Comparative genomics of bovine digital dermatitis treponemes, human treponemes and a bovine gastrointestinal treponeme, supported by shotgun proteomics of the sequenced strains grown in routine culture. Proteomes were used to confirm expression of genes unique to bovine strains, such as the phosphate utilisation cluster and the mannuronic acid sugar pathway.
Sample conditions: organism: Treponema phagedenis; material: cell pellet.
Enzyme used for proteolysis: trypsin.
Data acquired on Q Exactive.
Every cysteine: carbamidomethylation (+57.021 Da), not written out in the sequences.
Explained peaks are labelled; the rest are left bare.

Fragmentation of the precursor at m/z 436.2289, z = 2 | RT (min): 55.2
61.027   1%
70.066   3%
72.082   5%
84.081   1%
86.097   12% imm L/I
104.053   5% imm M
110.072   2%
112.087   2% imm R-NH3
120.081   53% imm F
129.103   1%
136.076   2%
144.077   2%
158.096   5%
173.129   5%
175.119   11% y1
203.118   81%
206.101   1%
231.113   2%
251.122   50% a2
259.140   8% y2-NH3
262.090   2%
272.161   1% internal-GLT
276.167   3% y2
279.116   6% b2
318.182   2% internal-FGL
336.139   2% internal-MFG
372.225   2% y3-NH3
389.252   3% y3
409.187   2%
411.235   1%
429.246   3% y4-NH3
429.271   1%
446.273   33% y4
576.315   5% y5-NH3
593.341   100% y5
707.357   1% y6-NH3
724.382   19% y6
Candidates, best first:
  FMFGLTR	confident
Elemental formula: C41H62N10O9S; Calculated mass: 870.4422 Da; Mass error: +1.2 ppm; Cleavages seen: 6 of 6; Observed mass: 870.443 Da